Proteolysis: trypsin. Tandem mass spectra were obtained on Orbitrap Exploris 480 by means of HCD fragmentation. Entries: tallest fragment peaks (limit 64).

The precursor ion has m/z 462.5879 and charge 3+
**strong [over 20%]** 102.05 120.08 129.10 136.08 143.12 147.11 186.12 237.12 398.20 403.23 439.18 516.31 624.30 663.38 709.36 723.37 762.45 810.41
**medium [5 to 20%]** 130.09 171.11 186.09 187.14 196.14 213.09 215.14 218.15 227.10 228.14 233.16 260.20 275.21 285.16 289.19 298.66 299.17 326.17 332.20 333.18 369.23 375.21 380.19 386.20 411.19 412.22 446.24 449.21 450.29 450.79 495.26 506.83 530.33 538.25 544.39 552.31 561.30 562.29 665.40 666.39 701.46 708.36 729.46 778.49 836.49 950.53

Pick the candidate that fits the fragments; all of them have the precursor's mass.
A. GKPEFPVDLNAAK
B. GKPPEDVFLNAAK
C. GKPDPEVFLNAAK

C, sequence GKPDPEVFLNAAK. Ion matches (b and y): 7 for A, 11 for B and 13 for C.

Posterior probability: 99%
Fragment ions:
102.05: E immonium
120.08: F immonium
129.10: y(1)-H2O+
130.09: y(1)-NH3+
147.11: y(1)+
186.09: int(NA)
186.12: b(2)+
213.09: int(PD)
218.15: y(2)+
227.10: int(PE)
228.14: int(LN)
289.19: y(3)+
299.17: int(LNA)
326.17: int(PEV)
332.20: y(6)++
375.21: int(FLN)
380.19: b(4)-H2O+
386.20: y(4)-NH3+
398.20: b(4)+
403.23: y(4)+
439.18: int(PDPE)
495.26: b(5)+
516.31: y(5)+
538.25: int(PDPEV)
624.30: b(6)+
663.38: y(6)+
723.37: b(7)+
762.45: y(7)+